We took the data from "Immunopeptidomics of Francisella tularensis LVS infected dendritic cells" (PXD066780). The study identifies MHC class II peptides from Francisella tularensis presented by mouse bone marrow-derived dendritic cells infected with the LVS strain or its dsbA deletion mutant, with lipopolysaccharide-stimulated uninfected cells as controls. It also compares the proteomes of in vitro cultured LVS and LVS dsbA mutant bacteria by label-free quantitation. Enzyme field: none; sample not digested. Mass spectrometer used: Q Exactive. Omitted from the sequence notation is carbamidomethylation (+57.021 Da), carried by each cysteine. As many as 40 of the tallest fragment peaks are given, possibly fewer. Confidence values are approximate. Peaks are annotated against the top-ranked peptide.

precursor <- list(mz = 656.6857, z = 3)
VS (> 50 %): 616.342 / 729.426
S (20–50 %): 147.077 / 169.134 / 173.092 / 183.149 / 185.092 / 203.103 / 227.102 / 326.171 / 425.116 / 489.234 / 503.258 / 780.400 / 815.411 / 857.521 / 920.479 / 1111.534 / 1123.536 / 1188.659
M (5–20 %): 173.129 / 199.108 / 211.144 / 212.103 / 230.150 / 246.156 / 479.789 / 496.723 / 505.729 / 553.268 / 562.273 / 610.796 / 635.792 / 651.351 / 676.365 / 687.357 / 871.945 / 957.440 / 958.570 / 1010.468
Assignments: 246.16 = y_2 | 503.26 = y_4 | 616.34 = y_5 | 729.43 = y_6 | 857.52 = y_7 | 958.57 = y_8 | 479.79 = y_8²⁺ | 1188.66 = y_10 | 676.37 = y_11²⁺ | 815.41 = y_13²⁺ | 871.95 = y_14²⁺ | 920.48 = y_15²⁺ | 780.40 = b_6 | 1111.53 = b_9 | 183.15 = int. PI-CO | 211.14 = int. PI | 230.15 = int. TK | 326.17 = int. PID | 489.23 = int. PIDY
Hits:
  KPIDYYTETKILQERA (99%)
Mods: none
Bond coverage: 11 of 15
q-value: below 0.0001
Species: Mus musculus
Residues whose order the peaks leave open: D4-Y5, T7-E8, Q13-E14, R15-A16